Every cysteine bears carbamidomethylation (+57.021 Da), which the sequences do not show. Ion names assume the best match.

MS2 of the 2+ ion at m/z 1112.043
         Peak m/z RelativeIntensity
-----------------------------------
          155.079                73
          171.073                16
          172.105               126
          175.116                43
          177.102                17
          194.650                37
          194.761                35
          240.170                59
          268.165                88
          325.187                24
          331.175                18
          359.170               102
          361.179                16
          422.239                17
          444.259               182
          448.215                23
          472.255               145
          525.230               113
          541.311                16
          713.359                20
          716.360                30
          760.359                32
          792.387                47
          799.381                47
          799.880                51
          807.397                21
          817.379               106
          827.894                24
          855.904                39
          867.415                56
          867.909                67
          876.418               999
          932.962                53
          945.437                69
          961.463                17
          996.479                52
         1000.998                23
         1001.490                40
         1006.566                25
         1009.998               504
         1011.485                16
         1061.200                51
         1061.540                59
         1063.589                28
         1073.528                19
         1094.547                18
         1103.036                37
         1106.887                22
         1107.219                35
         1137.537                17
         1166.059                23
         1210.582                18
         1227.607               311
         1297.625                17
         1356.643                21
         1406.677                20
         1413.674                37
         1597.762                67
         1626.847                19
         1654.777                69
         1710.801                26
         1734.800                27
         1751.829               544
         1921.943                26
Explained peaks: y1 at 175.116; y3 at 361.179; y4 at 448.215; y8 at 760.359; y9 at 817.379; y10 at 945.437; y11 at 1073.528; y13 at 1227.607; y14 at 1356.643; y15 at 1413.674; y17 at 1597.762; y17 2+ at 799.381; y18 at 1654.777; y18 2+ at 827.894; y19 at 1751.829; y19 2+ at 876.418; y20 2+ at 932.962; y21 at 1921.943; y21 2+ at 961.463; y22 2+ at 1009.998; b4 at 359.170; b5 at 472.255; b11 at 996.479; y13-NH3 at 1210.582; y19-NH3 at 1734.800; y19-H2O 2+ at 867.415; y19-NH3 2+ at 867.909; y22-H2O 2+ at 1000.998; y22-NH3 2+ at 1001.490; a2 at 177.102; a4 at 331.175; a5 at 444.259; p-H2O 2+ at 1103.036; int. PGL at 268.165; int. GLPG at 325.187; int. PGLPG at 422.239; int. PGPSGE at 525.230; y17 2+ M+1 at 799.880
Peptide call: GFPGLPGPSGEPGKQGPSGASGER [99%]
Mods: none
Matched intensity: 82%
Cleavages seen: 16 of 23
Protein's organism: Homo sapiens
Observed mass: 2222.071 Da

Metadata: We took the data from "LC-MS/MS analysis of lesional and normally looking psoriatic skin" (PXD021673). The biological material was derived from Homo sapiens. Sample conditions: material: healthy skin; clinical group: healthy volunteer. The digesting enzyme was trypsin. MS instrument: Q Exactive | fragmentation: HCD.